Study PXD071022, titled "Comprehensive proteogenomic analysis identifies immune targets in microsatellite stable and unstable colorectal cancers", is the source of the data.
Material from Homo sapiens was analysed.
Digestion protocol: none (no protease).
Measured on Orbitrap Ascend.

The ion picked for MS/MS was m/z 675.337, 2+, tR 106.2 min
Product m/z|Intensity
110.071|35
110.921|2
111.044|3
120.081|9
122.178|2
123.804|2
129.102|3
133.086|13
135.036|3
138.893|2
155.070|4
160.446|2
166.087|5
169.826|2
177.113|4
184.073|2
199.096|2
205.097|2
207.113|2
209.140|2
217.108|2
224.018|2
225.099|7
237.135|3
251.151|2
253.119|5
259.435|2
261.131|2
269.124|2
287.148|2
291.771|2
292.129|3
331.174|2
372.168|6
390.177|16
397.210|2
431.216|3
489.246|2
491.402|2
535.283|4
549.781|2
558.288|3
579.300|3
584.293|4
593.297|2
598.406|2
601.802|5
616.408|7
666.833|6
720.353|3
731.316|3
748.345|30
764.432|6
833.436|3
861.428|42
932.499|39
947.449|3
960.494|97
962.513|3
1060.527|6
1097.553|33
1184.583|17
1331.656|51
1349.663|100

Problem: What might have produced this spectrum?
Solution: REFWEIVHSF (prob. 99%)

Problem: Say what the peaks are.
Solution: 110.071: imm(H), 120.081: imm(F), 166.087: y1, 209.140: int. VH-CO, 225.099: int. HS, 237.135: int. VH, 253.119: y2, 269.124: b2-NH3, 372.168: y3-H2O, 390.177: y3, 431.216: b6 2+, 489.246: y4, 731.316: b5-NH3, 748.345: b5, 833.436: a6, 861.428: b6, 932.499: a7, 960.494: b7, 1097.553: b8, 1184.583: b9, 1349.663: precursor

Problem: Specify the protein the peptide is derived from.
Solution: Ubiquitin-protein ligase E3A (UBE3A, Q05086), residues 788 to 797.